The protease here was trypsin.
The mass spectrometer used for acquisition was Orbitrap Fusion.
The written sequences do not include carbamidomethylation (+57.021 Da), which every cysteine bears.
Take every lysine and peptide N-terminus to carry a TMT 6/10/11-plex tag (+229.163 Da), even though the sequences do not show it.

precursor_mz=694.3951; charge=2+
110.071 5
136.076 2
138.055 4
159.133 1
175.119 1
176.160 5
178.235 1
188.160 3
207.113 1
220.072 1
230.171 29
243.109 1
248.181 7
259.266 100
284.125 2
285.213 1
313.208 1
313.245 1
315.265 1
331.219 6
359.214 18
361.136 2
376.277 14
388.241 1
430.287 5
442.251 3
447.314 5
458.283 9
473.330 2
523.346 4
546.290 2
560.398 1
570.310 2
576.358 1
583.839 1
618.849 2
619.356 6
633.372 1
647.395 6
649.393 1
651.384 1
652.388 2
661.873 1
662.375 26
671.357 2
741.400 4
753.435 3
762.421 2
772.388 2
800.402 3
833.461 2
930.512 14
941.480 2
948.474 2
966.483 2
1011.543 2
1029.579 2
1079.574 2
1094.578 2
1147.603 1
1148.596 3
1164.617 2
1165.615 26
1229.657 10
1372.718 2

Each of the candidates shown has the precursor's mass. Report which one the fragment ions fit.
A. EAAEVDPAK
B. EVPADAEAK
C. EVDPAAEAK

B
b and y ions matched: 5 for A, 12 for B and 10 for C.

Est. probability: 0.99
Annotation: 230.171 whole tag, 359.214 b1, 930.512 y7, 376.277 y1, 458.283 b2, 647.395 y4, 331.219 a1, 447.314 y2, 430.287 a2, 741.400 b5, 1029.579 y8, 762.421 y5, 941.480 b7, 833.461 y6, 284.125 PAD internal, 576.358 y3